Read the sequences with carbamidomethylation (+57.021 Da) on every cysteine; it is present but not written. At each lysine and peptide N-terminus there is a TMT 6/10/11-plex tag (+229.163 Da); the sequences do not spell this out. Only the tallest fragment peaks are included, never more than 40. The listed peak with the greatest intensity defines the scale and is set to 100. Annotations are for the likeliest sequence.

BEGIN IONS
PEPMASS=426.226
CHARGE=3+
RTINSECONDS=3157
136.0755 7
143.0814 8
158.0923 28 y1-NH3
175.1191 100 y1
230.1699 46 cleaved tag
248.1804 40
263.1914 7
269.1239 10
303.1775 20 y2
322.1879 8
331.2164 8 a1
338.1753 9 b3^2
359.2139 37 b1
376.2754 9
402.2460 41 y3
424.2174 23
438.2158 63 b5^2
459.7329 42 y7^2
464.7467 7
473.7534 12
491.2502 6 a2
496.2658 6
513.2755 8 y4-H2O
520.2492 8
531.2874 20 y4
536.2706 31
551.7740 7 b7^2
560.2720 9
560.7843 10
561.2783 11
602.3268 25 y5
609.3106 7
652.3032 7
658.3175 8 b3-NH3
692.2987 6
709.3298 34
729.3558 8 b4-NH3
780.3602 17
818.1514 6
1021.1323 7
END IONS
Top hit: ECRAEVQR
Reliability: confident, 99%
Formula: C48[13C]4H90N17[15N]O17S
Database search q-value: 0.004
Source protein: Golgi apparatus protein 1 (GLG1, Q92896)
Position in protein: 613-620
Taxon: Homo sapiens

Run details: Sample from Homo sapiens. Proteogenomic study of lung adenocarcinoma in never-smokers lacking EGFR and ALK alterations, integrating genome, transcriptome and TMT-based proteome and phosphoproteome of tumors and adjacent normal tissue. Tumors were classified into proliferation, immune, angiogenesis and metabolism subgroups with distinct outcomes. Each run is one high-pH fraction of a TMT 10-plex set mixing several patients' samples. Sample conditions: material: lung tissue; clinical group: never-smoker lung adenocarcinoma without EGFR or ALK alteration; extract: tryptic peptides, high-pH reversed-phase fraction, global proteome; fraction: 5. Digestion protease: trypsin. Precursors were fragmented using HCD; instrument: Q Exactive.